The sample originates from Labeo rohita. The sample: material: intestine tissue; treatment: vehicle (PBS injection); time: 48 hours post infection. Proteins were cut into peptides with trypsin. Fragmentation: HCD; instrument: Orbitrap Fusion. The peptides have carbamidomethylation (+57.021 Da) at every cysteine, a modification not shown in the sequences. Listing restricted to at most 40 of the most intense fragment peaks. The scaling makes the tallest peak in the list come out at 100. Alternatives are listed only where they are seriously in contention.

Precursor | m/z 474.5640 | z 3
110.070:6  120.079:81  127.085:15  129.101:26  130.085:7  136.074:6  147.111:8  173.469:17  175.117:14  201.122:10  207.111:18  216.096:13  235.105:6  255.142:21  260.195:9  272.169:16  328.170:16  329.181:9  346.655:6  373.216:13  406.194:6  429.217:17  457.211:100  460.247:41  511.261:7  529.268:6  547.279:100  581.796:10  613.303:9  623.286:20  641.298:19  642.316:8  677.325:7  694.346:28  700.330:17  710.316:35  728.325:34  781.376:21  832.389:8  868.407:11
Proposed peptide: RGNEPSSFSSTPR
ID confidence: 0.99
Not ruled out: n/a
Theoretical neutral mass: 1420.6695 Da; Precursor error: +0.5 ppm; Explained intensity: 79%; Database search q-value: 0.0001; Source protein: Myosin-11-like isoform X1 (ROHU_015601, A0A498NNZ3); Taxon: Labeo rohita; Precursor neutral mass: 1420.670 Da; Order not fixed by the main ion series: R1-N3
Assigned peaks:
175.117  y1
272.169  y2
373.216  y3
460.247  y4
547.279  y5
694.346  y6
781.376  y7
868.407  y8
328.170  b3
457.211  b4
641.298  b6
728.325  b7
255.142  y2-NH3
529.268  y5-H2O
677.325  y6-NH3
623.286  b6-H2O
710.316  b7-H2O
429.217  a4
613.303  a6
700.330  a7
207.111  int SF-CO
235.105  int SF
120.079  imm. F